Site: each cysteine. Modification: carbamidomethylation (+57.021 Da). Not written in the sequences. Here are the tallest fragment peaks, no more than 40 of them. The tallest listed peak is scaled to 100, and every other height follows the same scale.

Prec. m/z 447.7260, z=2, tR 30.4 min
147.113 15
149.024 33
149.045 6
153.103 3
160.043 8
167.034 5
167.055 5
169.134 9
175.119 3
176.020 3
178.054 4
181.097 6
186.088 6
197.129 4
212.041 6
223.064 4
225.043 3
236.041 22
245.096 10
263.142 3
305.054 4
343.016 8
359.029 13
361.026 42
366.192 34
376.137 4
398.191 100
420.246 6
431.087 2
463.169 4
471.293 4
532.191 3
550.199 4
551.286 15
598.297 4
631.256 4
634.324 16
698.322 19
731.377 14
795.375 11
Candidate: VPM(+15.99)MSSVK - fairly high, 95%
Mods: oxidation on M3 | Chemical formula: C37H67N9O12S2 | Theoretical neutral mass: 893.4351 Da | Share of listed intensity explained: 55% | Bond coverage: 5 of 7 | From protein: Plasma protease C1 inhibitor (Serping1, P97290) | Taxon: Mus musculus
Peak assignments:
- y1, 147.113
- a2, 169.134
- b2, 197.129
- y7-CH4SO++, 366.192
- int(PM(+15.99)M), 376.137
- y7++, 398.191
- y4, 420.246
- int(PM(+15.99)MS), 463.169
- int(PM(+15.99)MSS), 550.199
- y5, 551.286
- b6-H2O, 631.256
- y6-CH4SO, 634.324
- y6, 698.322
- y7-CH4SO, 731.377
- y7, 795.375

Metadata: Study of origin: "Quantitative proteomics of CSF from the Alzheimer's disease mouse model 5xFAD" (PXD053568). Material from Mus musculus was analysed. Conditions of this sample: material: cerebrospinal fluid. The protein sample was treated with trypsin for digestion. The fragmentation method was HCD, and the measurements were made on Q Exactive HF.